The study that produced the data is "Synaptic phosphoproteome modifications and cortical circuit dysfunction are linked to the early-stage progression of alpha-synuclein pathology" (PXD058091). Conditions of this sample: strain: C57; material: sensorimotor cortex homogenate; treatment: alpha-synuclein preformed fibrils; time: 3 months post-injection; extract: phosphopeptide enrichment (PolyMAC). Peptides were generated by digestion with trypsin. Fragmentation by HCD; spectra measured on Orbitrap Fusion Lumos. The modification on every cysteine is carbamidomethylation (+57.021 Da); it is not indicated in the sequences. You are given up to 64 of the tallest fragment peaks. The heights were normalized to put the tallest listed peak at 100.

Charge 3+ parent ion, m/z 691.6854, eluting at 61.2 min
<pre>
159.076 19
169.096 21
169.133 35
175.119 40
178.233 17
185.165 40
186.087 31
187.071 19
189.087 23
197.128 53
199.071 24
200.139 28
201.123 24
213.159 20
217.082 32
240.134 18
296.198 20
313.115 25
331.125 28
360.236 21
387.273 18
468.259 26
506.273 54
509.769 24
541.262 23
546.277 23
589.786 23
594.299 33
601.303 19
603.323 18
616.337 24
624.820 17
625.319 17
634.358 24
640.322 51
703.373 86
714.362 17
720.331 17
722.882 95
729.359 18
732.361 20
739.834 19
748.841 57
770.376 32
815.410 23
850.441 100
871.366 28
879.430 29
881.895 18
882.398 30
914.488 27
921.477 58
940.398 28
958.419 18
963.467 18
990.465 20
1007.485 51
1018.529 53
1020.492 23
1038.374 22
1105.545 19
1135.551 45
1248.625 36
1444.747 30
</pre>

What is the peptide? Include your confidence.
DTNLGQPVIQQFEQDGRK
Confidence in the match: 0.99
Close rivals: none

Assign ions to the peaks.
y12^2+	722.882
b9-NH3	921.477
y8	1007.485
y9	1135.551
y10	1248.625
b2	217.082
y12	1444.747
y7	879.430
b3	331.125
b3-H2O	313.115
b2-H2O	199.071
y14^2+	815.410
a2	189.087
y3	360.236
y6	732.361
y8-NH3	990.465
y5	603.323
y10^2+ M+1	625.319
y6-H2O	714.362
y10^2+	624.820

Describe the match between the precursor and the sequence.
Computed m/z 691.6835, giving +2.7 ppm error.